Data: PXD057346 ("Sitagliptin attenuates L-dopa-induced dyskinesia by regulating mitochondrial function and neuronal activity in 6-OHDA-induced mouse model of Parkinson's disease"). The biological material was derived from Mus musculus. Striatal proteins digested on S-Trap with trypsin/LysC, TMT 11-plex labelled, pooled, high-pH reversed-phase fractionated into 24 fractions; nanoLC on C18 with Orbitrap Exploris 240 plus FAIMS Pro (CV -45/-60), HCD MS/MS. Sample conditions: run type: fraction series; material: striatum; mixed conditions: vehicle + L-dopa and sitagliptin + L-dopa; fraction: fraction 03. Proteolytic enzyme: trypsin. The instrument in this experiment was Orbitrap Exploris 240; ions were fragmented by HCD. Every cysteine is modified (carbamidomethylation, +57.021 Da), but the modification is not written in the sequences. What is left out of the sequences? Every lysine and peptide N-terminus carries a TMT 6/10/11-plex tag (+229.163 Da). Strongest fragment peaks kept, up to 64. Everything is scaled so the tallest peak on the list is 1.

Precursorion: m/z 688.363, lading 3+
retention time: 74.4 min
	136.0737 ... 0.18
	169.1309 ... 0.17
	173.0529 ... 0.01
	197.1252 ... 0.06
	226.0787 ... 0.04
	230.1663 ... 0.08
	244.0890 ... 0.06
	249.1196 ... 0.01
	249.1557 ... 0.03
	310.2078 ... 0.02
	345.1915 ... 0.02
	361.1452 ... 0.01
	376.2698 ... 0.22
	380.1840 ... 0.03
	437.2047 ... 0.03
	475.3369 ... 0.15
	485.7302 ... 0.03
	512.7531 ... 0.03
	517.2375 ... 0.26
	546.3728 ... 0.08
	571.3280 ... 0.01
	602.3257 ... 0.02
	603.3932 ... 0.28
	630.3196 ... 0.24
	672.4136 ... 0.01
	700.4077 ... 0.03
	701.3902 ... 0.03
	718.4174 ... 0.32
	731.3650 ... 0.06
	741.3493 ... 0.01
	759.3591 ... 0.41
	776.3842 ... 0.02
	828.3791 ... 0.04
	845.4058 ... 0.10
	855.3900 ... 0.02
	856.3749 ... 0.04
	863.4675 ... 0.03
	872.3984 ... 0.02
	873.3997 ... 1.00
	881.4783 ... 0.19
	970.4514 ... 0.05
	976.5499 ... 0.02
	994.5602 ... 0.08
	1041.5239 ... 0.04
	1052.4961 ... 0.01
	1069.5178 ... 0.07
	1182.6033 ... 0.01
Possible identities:
#1 DGDLENPVLYN[Deamidated]GAVK (almost certain, 99%)
Formula: C86[13C]8H149N19[15N]2O30 | Calculated monoisotopic mass: 2062.0988 Da | Explained intensity: 93% | Cleavages seen: 13 of 14 | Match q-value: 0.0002 | Protein's organism: Mus musculus | Measured neutral mass: 2062.067 Da | Order taken from the database: G2-D3
Peak labels:
* 136.07 = immonium Y
* 169.13 = int PV-CO
* 173.05 = int GD
* 197.13 = int PV
* 226.08 = int EN-H2O
* 230.17 = tag ion
* 244.09 = int EN
* 310.21 = int PVL
* 345.19 = b1
* 376.27 = y1
* 475.34 = y2
* 517.24 = b3
* 546.37 = y3
* 602.33 = a4
* 603.39 = y4
* 630.32 = b4
* 701.39 = y5-NH3
* 718.42 = y5
* 731.37 = a5
* 741.35 = b5-H2O
* 759.36 = b5
* 845.41 = a6
* 855.39 = b6-H2O
* 856.37 = b6-NH3
* 873.40 = b6
* 881.48 = y6
* 970.45 = b7
* 994.56 = y7
* 1041.52 = a8
* 1052.50 = b8-NH3
* 1069.52 = b8
* 1182.60 = b9